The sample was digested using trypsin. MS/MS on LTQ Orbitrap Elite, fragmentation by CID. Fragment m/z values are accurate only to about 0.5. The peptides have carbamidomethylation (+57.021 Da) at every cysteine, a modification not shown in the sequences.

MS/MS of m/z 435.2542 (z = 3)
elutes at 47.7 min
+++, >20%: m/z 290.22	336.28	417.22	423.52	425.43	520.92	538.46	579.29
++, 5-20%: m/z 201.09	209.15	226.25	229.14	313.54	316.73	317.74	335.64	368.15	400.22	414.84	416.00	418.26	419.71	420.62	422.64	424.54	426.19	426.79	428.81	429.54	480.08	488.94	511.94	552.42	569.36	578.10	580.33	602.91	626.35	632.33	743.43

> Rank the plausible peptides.
VEVQIGVPGHLR - firm, 99%

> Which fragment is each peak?
201.09 = a2; 229.14 = b2; 290.22 = y5 2+; 313.54 = b6 2+; 368.15 = y7 2+; 429.54 = p-H2O 3+; 488.94 = y9 2+; 538.46 = y10 2+; 569.36 = b5; 579.29 = y5; 580.33 = y5 13C; 602.91 = y11 2+; 626.35 = b6

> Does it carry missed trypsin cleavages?
There are none.

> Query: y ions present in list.
y5, y7, y9, y10 and y11.

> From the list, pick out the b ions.
b2, b5 and b6.

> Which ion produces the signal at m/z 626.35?
The annotation at m/z 626.35 is b6, which stands for the first 6 residues (VEVQIG), charge 1+.